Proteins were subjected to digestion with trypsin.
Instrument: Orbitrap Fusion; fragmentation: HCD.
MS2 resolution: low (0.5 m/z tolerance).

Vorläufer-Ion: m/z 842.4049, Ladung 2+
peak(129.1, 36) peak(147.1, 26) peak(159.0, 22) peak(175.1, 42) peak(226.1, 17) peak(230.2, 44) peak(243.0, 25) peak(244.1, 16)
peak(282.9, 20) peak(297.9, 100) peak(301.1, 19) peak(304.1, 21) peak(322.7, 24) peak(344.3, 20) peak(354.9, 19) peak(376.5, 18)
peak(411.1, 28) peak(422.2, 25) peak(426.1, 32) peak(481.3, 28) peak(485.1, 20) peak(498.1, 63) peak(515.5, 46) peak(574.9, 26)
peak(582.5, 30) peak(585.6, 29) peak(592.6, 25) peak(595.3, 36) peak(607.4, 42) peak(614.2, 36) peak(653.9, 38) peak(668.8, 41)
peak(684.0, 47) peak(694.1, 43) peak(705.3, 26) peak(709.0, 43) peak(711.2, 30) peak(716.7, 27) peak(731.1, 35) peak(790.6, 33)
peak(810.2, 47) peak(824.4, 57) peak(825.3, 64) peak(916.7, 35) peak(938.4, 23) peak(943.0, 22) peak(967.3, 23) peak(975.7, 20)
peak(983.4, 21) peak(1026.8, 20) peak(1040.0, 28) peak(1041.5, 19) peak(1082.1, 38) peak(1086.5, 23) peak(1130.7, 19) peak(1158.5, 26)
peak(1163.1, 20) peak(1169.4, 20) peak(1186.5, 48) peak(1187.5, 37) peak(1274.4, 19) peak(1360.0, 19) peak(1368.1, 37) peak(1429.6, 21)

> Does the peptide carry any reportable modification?
Yes, namely trioxidation on C14.

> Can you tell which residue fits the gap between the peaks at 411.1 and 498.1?
A residue mass of 87.0, that of serine (S), matches the observed gap of 87.0.

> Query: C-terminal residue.
Residue: lysine (K).

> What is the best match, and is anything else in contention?
TKNPNGPTYNVSIC[Trioxidation]K 90%

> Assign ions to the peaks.
y1 (147.1), y2 (297.9), y3 (411.1), y4 (498.1), y6 (711.2), b2 (230.2), b3 (344.3), b8 (810.2), b11 (1186.5), b6-NH3 (595.3), b11-NH3 (1169.4), a11 (1158.5), b11 13C (1187.5)